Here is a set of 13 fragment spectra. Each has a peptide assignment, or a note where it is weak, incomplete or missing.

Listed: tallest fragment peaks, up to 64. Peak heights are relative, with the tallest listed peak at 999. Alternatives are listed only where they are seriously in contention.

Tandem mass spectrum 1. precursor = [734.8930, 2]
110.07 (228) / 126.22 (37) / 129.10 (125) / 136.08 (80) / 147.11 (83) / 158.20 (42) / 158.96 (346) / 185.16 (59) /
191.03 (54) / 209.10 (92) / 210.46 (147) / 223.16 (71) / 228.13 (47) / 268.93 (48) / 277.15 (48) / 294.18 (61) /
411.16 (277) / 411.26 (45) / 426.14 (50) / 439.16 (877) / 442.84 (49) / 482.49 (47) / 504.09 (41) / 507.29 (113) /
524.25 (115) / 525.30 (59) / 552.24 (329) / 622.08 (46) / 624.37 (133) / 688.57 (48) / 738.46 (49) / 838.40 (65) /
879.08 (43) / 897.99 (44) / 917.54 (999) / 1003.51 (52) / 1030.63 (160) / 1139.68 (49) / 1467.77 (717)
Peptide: DDAHIPSLINVFK, high
Modifications: none; Theoretical neutral mass: 1467.7722 Da; Cleavages seen: 5 of 12; Taxon: Nitrososphaera viennensis
Peaks accounted for: Imm-H at 110.07, y_1-H2O at 129.10, y_1 at 147.11, internal-AH at 209.10, internal-IN at 228.13, y_2-NH3 at 277.15, y_2 at 294.18, a_4 at 411.16, internal-IPSL at 411.26, b_4 at 439.16, y_4 at 507.29, a_5 at 524.25, internal-PSLIN at 525.30, b_5 at 552.24, internal-PSLINV at 624.37, y_8 at 917.54, y_9 at 1030.63

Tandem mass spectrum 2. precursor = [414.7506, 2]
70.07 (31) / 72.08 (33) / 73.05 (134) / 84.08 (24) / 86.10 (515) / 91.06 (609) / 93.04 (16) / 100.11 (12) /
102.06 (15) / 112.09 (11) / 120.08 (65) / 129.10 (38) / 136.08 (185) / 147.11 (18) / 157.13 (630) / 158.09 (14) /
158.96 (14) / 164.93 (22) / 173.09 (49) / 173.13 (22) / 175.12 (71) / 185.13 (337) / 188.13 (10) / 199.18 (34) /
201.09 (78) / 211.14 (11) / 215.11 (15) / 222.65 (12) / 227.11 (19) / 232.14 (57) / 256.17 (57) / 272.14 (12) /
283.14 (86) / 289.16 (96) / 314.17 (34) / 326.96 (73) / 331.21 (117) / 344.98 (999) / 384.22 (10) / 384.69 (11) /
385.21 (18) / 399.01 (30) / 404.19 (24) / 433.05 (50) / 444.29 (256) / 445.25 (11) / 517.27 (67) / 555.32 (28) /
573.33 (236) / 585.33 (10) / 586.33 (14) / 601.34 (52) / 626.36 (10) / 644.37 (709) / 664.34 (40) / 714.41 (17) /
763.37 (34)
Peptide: ALAEIVGR, very high
Modifications: none; Theoretical neutral mass: 827.4865 Da; Cleavages seen: 6 of 7; Taxon: Nitrososphaera viennensis
Peaks accounted for: Imm-V at 72.08, Imm-L/I at 86.10, Imm-E at 102.06, Imm-R-NH3 at 112.09, a_2 at 157.13, y_1-NH3 at 158.09, internal-AE-CO at 173.09, y_1 at 175.12, b_2 at 185.13, internal-AE at 201.09, y_2-NH3 at 215.11, y_4^2+ at 222.65, y_2 at 232.14, b_3 at 256.17, y_3 at 331.21, b_4 at 385.21, y_4 at 444.29, y_5-H2O at 555.32, y_5 at 573.33, y_6-H2O at 626.36, y_6 at 644.37

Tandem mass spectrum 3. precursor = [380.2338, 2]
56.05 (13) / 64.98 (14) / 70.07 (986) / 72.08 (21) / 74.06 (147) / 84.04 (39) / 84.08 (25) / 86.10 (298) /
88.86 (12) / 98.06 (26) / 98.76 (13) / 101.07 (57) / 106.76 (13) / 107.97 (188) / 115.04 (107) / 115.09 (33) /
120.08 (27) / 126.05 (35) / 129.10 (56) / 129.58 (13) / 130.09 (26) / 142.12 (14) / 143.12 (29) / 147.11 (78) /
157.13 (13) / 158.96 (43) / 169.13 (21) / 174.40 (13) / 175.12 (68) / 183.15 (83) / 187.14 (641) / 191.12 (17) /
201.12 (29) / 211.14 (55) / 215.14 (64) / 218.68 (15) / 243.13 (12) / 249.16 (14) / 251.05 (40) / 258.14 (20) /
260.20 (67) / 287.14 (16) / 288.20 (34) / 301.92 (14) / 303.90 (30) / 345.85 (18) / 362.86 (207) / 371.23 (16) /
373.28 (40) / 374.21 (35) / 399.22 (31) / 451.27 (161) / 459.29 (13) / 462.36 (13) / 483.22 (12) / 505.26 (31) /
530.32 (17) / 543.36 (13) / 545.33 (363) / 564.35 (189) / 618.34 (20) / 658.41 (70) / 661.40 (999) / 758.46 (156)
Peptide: TLGDLLK, very high
Modifications: none; Theoretical neutral mass: 758.4538 Da; Cleavages seen: 5 of 6; Taxon: Nitrososphaera viennensis
Peaks accounted for: a_1 at 74.06, Imm-K-NH3 at 84.08, Imm-L/I at 86.10, y_1-H2O at 129.10, y_1-NH3 at 130.09, y_1 at 147.11, a_2 at 187.14, b_2 at 215.14, y_2 at 260.20, precursor-H2O^2+ at 371.23, y_3 at 373.28, internal-LGDL at 399.22, y_5 at 545.33, y_6 at 658.41

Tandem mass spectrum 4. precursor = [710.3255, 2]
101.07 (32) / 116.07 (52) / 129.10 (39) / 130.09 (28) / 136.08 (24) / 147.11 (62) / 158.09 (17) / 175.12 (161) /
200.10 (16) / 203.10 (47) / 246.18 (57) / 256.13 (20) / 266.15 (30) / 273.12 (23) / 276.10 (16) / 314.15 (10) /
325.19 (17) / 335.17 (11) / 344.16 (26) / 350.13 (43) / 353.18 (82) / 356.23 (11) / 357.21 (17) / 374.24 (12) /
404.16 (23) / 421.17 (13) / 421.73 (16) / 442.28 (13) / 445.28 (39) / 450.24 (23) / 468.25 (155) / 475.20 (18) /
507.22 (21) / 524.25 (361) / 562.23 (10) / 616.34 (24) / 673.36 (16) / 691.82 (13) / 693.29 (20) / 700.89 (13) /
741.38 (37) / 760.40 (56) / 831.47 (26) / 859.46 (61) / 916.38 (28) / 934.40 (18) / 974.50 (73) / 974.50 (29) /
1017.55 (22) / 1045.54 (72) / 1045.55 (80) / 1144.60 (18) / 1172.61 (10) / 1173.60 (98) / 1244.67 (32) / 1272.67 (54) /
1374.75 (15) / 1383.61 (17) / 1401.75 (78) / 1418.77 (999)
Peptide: M[+15.9949]QQASSTTTPPASP, high
Modifications: oxidation on M1; Theoretical neutral mass: 1418.6348 Da; Cleavages seen: 7 of 13; Taxon: Nitrososphaera viennensis
Peaks accounted for: Imm-Q at 101.07, y_1 at 116.07, y_2 at 203.10, y_3-H2O at 256.13, b_2 at 276.10, y_4-H2O at 353.18, b_3 at 404.16, y_5-H2O at 450.24, y_5 at 468.25, b_4 at 475.20, b_5 at 562.23, b_9-H2O at 934.40

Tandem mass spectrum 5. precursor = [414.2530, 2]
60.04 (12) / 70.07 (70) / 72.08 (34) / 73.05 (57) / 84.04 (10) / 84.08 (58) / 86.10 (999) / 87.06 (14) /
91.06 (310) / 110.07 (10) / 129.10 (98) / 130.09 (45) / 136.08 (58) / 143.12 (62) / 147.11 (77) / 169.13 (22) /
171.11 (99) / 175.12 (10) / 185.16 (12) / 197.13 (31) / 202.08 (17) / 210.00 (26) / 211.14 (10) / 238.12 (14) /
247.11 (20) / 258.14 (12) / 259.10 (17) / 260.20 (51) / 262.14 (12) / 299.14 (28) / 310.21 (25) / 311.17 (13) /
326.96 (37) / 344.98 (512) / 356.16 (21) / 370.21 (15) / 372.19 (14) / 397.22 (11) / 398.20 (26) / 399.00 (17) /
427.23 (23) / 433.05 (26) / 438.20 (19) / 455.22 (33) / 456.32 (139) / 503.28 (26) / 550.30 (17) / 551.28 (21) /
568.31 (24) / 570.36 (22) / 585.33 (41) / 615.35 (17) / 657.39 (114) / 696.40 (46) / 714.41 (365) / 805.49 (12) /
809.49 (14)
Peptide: LGSNPVIK, very high
Modifications: none; Theoretical neutral mass: 826.4913 Da; Cleavages seen: 6 of 7; Taxon: Nitrososphaera viennensis
Peaks accounted for: Imm-S at 60.04, Imm-P at 70.07, Imm-V at 72.08, Imm-K-NH3 at 84.08, Imm-L/I at 86.10, Imm-N at 87.06, y_1-H2O at 129.10, y_1-NH3 at 130.09, a_2 at 143.12, y_1 at 147.11, internal-PV-CO at 169.13, b_2 at 171.11, internal-PV at 197.13, internal-SN at 202.08, b_3 at 258.14, internal-GSN at 259.10, y_2 at 260.20, internal-PVI at 310.21, internal-NPV at 311.17, internal-GSNP at 356.16, b_4 at 372.19, internal-SNPV at 398.20, y_4 at 456.32, b_6-H2O at 550.30, b_6-NH3 at 551.28, b_6 at 568.31, y_5 at 570.36, y_6 at 657.39, y_7-H2O at 696.40, y_7 at 714.41

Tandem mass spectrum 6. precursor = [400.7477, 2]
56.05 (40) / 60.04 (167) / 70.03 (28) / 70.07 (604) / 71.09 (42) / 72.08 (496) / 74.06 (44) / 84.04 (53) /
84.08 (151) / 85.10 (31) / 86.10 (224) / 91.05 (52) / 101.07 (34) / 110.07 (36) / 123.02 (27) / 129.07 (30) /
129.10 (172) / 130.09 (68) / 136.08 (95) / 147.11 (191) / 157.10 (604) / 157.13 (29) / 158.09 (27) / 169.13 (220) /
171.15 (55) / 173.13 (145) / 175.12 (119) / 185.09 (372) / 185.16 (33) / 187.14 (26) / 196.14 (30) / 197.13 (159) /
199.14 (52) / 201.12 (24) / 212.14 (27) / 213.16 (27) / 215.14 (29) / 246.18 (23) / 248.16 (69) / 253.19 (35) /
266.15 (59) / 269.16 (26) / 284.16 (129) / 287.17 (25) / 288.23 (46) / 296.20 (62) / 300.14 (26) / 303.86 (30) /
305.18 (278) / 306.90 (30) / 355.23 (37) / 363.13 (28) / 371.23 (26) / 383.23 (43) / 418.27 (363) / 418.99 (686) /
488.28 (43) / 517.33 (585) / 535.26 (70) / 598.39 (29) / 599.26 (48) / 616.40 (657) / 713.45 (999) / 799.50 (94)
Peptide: SPVVLGTK, very high
Modifications: none; Theoretical neutral mass: 799.4804 Da; Cleavages seen: 7 of 7; Taxon: Nitrososphaera viennensis
Peaks accounted for: a_1 at 60.04, Imm-P at 70.07, Imm-V at 72.08, Imm-T at 74.06, Imm-K-NH3 at 84.08, Imm-L/I at 86.10, y_1-H2O at 129.10, y_1-NH3 at 130.09, y_1 at 147.11, a_2 at 157.10, internal-PV-CO at 169.13, internal-VV-CO at 171.15, b_2 at 185.09, internal-VL-CO at 185.16, internal-PV at 197.13, internal-VV at 199.14, y_4-NH3^2+ at 201.12, internal-VL at 213.16, y_2 at 248.16, b_3-H2O at 266.15, b_3 at 284.16, y_3-H2O at 287.17, internal-PVV at 296.20, y_3 at 305.18, a_4 at 355.23, internal-VLGT at 371.23, b_4 at 383.23, y_4 at 418.27, y_5 at 517.33, y_6-H2O at 598.39, y_6 at 616.40, y_7 at 713.45

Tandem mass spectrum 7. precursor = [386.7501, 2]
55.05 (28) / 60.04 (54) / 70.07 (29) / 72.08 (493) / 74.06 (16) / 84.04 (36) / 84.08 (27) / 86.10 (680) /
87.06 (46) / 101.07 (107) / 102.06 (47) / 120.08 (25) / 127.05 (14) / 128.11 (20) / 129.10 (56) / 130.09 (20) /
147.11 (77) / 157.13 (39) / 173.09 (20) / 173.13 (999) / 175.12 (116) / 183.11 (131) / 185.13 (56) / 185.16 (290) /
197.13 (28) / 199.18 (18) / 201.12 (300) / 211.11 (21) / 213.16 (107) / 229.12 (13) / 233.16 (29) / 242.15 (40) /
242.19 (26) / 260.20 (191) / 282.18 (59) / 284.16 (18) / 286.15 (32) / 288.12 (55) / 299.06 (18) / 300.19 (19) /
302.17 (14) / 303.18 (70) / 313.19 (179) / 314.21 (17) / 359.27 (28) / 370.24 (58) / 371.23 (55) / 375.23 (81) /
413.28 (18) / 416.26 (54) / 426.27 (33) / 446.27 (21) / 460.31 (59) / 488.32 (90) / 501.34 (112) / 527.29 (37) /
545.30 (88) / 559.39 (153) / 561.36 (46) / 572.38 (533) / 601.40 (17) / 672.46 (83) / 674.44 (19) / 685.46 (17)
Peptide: SLALQLK, very high
Modifications: none; Theoretical neutral mass: 771.4854 Da; Cleavages seen: 5 of 6; Taxon: Nitrososphaera viennensis
Peaks accounted for: a_1 at 60.04, Imm-Q-NH3 at 84.04, Imm-K-NH3 at 84.08, Imm-L/I at 86.10, Imm-Q at 101.07, y_1-H2O at 129.10, y_1-NH3 at 130.09, y_1 at 147.11, internal-LA-CO at 157.13, a_2 at 173.13, b_2-H2O at 183.11, internal-LA at 185.13, b_2 at 201.12, internal-LQ at 242.15, y_2-H2O at 242.19, y_2 at 260.20, internal-ALQ at 313.19, y_3-H2O at 370.24, y_3-NH3 at 371.23, internal-LALQ at 426.27, y_4 at 501.34, y_5 at 572.38, y_6 at 685.46

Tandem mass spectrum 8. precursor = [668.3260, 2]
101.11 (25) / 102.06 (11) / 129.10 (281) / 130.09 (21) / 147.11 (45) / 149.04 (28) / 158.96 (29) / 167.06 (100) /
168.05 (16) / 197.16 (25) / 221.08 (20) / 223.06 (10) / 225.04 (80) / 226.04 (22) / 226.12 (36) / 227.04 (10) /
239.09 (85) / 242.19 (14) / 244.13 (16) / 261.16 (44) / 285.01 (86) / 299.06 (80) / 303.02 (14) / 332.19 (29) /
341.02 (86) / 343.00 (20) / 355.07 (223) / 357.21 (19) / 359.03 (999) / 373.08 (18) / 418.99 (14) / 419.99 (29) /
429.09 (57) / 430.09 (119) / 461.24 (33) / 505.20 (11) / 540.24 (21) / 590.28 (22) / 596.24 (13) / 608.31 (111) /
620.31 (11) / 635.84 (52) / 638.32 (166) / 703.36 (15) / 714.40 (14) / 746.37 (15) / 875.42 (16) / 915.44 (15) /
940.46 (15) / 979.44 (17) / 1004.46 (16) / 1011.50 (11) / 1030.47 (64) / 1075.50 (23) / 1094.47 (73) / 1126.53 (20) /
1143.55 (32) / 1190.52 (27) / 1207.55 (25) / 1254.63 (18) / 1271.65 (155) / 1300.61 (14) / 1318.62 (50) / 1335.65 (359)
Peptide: KIDEM[+15.9949]IEEANK, high
Modifications: oxidation on M5; Theoretical neutral mass: 1334.6388 Da; Cleavages seen: 9 of 10; Taxon: Nitrososphaera viennensis
Peaks accounted for: a_1 at 101.11, Imm-E at 102.06, y_1-H2O at 129.10, y_1-NH3 at 130.09, y_1 at 147.11, b_2 at 242.19, y_2-NH3 at 244.13, y_2 at 261.16, y_3 at 332.19, b_3 at 357.21, y_4 at 461.24, y_5 at 590.28, y_6 at 703.36, b_6 at 746.37, b_7 at 875.42, y_8-CH4SO at 915.44, b_8-CH4SO at 940.46, y_8 at 979.44, b_8 at 1004.46, b_9-CH4SO at 1011.50, y_9-CH4SO at 1030.47, b_9 at 1075.50, y_9 at 1094.47, y_10-CH4SO at 1143.55, y_10-NH3 at 1190.52, y_10 at 1207.55, precursor at 1335.65

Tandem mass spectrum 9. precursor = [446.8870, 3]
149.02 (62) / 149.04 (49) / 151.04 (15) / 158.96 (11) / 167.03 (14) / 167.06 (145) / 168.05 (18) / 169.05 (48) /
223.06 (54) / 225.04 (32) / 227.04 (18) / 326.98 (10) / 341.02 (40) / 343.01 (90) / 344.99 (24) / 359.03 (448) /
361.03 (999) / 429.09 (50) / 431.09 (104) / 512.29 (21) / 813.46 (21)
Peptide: TNYM[+15.9949]STISHLR, low
Peaks accounted for: y_4 at 512.29, y_7 at 813.46

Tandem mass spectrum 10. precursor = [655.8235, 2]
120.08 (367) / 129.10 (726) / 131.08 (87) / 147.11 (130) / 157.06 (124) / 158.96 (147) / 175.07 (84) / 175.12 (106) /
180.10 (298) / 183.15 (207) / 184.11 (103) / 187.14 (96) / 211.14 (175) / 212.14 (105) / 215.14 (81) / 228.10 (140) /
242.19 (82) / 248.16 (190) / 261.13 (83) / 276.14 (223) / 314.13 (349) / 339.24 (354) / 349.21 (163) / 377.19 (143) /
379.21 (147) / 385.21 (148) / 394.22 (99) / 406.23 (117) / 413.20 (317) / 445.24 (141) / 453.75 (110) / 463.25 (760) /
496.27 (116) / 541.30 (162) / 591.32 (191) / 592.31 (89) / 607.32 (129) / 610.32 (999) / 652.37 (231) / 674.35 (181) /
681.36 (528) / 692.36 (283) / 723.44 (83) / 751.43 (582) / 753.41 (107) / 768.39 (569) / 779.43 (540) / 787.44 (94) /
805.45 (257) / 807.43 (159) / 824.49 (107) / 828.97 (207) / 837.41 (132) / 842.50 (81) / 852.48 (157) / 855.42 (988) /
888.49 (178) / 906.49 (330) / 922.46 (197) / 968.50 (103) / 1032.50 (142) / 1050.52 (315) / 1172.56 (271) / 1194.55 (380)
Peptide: IM[+15.9949]QDSILDFGR, high
Modifications: oxidation on M2; Theoretical neutral mass: 1309.6336 Da; Cleavages seen: 6 of 10; Taxon: Nitrososphaera viennensis
Peaks accounted for: Imm-F at 120.08, y_1 at 175.12, b_2 at 261.13, y_3 at 379.21, y_5 at 607.32, b_7-CH4SO at 753.41, y_7 at 807.43, y_8 at 922.46, y_9-H2O at 1032.50, y_9 at 1050.52

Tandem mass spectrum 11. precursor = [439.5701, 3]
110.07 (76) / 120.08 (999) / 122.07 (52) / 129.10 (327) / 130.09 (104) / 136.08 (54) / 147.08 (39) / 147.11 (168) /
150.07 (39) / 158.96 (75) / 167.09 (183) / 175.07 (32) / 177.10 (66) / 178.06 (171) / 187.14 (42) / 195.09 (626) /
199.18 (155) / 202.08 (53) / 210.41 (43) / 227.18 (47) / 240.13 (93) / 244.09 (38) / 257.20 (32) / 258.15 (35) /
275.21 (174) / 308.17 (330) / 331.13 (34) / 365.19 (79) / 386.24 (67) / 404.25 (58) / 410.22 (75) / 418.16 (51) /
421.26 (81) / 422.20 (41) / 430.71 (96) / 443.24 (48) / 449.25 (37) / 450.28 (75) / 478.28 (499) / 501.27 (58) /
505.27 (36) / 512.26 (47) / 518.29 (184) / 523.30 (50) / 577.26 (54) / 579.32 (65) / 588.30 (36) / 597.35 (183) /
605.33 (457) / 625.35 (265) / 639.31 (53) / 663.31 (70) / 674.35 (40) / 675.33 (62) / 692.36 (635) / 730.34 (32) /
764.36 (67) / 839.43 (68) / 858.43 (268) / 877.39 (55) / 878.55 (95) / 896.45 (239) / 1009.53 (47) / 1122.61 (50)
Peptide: GHLLGFSSNEKK, very high
Modifications: none; Theoretical neutral mass: 1315.6884 Da; Cleavages seen: 10 of 11; Taxon: Nitrososphaera viennensis
Peaks accounted for: Imm-H at 110.07, Imm-F at 120.08, y_1-H2O at 129.10, y_1-NH3 at 130.09, internal-SS-CO at 147.08, y_1 at 147.11, a_2 at 167.09, internal-SS at 175.07, b_2 at 195.09, internal-LL-CO at 199.18, internal-SN at 202.08, internal-LL at 227.18, internal-EK-H2O at 240.13, internal-NE at 244.09, y_2-H2O at 257.20, internal-EK at 258.15, y_2 at 275.21, b_3 at 308.17, internal-SNE at 331.13, y_3-H2O at 386.24, y_3 at 404.25, internal-SSNE at 418.16, b_4 at 421.26, a_5 at 450.28, b_5 at 478.28, y_4-NH3 at 501.27, y_9^2+ at 505.27, y_4 at 518.29, y_5-NH3 at 588.30, a_6 at 597.35, y_5 at 605.33, b_6 at 625.35, y_6-H2O at 674.35, y_6-NH3 at 675.33, y_6 at 692.36, y_7 at 839.43, y_8 at 896.45, y_9 at 1009.53, y_10 at 1122.61

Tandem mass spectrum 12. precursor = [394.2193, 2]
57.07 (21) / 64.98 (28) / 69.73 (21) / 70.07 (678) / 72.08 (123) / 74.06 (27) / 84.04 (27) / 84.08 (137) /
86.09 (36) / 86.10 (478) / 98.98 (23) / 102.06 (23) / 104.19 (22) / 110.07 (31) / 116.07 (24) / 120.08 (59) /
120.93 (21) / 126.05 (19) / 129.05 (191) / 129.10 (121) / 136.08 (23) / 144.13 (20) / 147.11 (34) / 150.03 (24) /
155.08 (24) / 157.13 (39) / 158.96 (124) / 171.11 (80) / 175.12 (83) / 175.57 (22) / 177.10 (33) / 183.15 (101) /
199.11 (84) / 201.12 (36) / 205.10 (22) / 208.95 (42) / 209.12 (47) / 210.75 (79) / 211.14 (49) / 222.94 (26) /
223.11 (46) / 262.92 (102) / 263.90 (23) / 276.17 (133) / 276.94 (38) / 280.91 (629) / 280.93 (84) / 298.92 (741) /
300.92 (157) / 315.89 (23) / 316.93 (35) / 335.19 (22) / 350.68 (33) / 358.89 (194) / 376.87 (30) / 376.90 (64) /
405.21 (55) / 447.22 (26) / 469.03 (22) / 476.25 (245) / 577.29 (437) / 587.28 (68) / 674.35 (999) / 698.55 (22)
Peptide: LPTAETR, very high
Modifications: none; Theoretical neutral mass: 786.4236 Da; Cleavages seen: 6 of 6; Taxon: Nitrososphaera viennensis
Peaks accounted for: Imm-P at 70.07, Imm-T at 74.06, Imm-E-H2O at 84.04, Imm-L/I at 86.10, Imm-E at 102.06, internal-PT-CO at 171.11, y_1 at 175.12, a_2 at 183.15, internal-PT at 199.11, b_2 at 211.14, y_2 at 276.17, y_3 at 405.21, y_4 at 476.25, y_5 at 577.29, y_6 at 674.35

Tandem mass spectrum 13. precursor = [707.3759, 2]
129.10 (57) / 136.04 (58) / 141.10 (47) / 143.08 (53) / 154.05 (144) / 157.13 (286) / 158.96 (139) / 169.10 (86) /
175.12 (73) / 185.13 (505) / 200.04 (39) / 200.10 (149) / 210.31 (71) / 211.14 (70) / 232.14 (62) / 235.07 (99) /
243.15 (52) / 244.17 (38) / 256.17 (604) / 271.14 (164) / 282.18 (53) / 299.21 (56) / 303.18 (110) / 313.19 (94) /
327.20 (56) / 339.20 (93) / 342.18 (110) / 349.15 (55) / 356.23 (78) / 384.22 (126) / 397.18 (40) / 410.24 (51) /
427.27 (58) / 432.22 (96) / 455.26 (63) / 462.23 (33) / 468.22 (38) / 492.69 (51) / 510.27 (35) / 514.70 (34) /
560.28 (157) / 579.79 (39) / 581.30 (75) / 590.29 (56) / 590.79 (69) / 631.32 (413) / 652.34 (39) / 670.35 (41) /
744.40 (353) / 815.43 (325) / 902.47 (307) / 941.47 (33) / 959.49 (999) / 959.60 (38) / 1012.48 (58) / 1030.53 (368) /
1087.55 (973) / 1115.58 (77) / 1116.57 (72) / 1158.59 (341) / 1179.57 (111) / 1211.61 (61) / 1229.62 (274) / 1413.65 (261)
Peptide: ALAAGAGSALAQEAGR, very high
Modifications: none; Theoretical neutral mass: 1412.7372 Da; Cleavages seen: 14 of 15; Taxon: Nitrososphaera viennensis
Peaks accounted for: internal-AA at 143.08, a_2 at 157.13, y_1 at 175.12, b_2 at 185.13, internal-AQ at 200.10, y_2 at 232.14, b_3 at 256.17, internal-AAGA at 271.14, a_4 at 299.21, y_3 at 303.18, internal-LAQ at 313.19, b_4 at 327.20, a_5 at 356.23, b_5 at 384.22, a_6 at 427.27, y_4 at 432.22, b_6 at 455.26, y_5 at 560.28, y_13^2+ at 579.79, b_8-H2O at 581.30, y_6 at 631.32, b_9-H2O at 652.34, b_9 at 670.35, y_7 at 744.40, y_8 at 815.43, y_9 at 902.47, y_10-H2O at 941.47, y_10 at 959.49, y_11 at 1030.53, y_12 at 1087.55, y_13 at 1158.59, y_14-H2O at 1211.61, y_14 at 1229.62

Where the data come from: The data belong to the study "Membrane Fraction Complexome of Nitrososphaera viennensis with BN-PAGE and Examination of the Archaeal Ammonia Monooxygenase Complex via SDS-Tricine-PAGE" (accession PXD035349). Sample source (organism): Nitrososphaera viennensis EN76. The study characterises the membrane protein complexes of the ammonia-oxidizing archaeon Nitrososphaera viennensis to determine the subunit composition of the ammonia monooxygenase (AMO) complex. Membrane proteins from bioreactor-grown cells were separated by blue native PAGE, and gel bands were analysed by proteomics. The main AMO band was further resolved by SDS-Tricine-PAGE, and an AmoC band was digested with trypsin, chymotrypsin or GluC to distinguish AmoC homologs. Enzyme used for proteolysis: trypsin. The experiment used Q Exactive HF as its mass spectrometer. Peaks come from MaxQuant's processed lists, in which most multiply charged fragments are given as 1+.